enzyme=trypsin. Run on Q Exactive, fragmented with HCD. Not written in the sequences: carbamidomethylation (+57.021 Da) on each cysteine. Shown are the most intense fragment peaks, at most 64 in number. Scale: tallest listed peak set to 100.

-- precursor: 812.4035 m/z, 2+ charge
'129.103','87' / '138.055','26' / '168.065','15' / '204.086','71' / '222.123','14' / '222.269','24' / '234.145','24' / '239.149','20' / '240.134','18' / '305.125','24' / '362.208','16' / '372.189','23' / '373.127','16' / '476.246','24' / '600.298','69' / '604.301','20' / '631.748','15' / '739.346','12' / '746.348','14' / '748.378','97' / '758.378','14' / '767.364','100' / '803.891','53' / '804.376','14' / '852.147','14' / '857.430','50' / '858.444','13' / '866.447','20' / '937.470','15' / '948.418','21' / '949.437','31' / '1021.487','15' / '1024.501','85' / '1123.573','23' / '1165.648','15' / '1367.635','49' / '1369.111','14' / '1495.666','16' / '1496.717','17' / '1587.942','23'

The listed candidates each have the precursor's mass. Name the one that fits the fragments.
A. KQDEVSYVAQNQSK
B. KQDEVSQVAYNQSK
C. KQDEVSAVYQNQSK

C, KQDEVSAVYQNQSK.

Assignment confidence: very strong
Peak assignments: y2 (234.145), y3 (362.208), y4 (476.246), y5 (604.301), y6 (767.364), y7 (866.447), y8 (937.470), y9 (1024.501), y10 (1123.573), y12 (1367.635), b3 (372.189), b5 (600.298), b7 (758.378), b8 (857.430), b13++ (739.346), y1-H2O (129.103), b2-H2O (239.149), b2-NH3 (240.134), prec-NH3++ (803.891)